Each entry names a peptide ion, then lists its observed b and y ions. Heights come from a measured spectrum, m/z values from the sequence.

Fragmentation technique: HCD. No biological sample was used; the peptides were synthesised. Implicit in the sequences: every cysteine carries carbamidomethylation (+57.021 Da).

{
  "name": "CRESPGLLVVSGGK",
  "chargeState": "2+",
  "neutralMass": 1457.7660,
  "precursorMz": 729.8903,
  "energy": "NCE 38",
  "mz": [147.113, 204.134, 261.156, 317.139, 348.188, 400.690, 446.182, 447.256, 457.232, 506.766, 533.214, 546.325, 659.409, 687.288, 800.372, 913.456, 926.567, 1012.524, 1111.593, 1198.625, 1255.646, 1312.668],
  "intensity": [330, 430, 640, 80, 1000, 340, 60, 410, 320, 70, 120, 120, 70, 300, 1000, 980, 30, 560, 160, 100, 50, 60],
  "label": ["y1", "y2", "y3", "b2", "y4", "b7^2", "b3", "y5", "b8^2", "b9^2", "b4", "y6", "y7", "b6", "b7", "b8", "y10", "b9", "b10", "b11", "b12", "b13"]
}

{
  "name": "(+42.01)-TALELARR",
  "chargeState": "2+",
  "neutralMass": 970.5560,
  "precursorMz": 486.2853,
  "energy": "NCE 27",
  "mz": [175.119, 215.103, 258.174, 328.187, 379.238, 414.756, 457.229, 515.341, 570.313, 644.384, 797.452],
  "intensity": [1000, 150, 480, 370, 210, 360, 260, 140, 90, 190, 710],
  "label": ["y1", "b2", "y4^2", "b3", "y6^2", "y7^2", "b4", "y4", "b5", "y5", "b7"]
}

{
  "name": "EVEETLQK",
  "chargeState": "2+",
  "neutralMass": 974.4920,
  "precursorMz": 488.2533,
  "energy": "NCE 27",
  "mz": [147.113, 229.118, 245.155, 275.171, 358.161, 374.198, 388.255, 423.732, 489.303, 618.346, 747.388, 846.457],
  "intensity": [290, 180, 20, 270, 20, 60, 230, 40, 630, 610, 1000, 40],
  "label": ["y1", "b2", "y4^2", "y2", "b3", "y6^2", "y3", "y7^2", "y4", "y5", "y6", "y7"]
}